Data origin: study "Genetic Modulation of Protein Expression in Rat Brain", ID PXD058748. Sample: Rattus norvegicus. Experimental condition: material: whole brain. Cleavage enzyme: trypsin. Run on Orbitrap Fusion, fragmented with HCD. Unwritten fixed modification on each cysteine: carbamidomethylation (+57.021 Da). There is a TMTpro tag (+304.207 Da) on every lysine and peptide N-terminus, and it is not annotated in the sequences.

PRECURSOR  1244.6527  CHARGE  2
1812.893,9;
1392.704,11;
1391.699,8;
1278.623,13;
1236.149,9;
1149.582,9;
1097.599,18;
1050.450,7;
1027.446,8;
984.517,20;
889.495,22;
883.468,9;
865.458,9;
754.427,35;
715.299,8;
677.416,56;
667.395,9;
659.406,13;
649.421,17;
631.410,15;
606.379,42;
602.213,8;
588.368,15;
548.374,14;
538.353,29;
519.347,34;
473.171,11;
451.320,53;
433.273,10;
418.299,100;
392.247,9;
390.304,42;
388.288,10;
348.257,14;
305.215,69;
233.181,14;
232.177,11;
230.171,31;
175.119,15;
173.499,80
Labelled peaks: b1 418.30, whole tag 305.22, b4 677.42, y1 451.32, b3 606.38, a1 390.30, y4 754.43, b2 519.35, y2 538.35, b6 889.50, y6 984.52, y7 1097.60, a4 649.42, b3-H2O 588.37, b9 1278.62, b4-H2O 659.41, b10 isotope 1392.70, internal PDME 473.17, y3 667.40, y5 883.47, p-NH3^2+ 1236.15, y5-H2O 865.46, b8 1149.58, internal PDMEE 602.21, internal PDMEEI 715.30, b10 1391.70
Sequence: ITSAPDMEEILTESESK
Certainty: near certain, 99%
Chemical formula: C94[13C]14H180N20[15N]4O39S
Intensity explained: 73%
Cleavages seen: 14 of 16
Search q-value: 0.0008
Taxon: Rattus norvegicus
Residues whose order the peaks leave open: P5-D6, M7-E8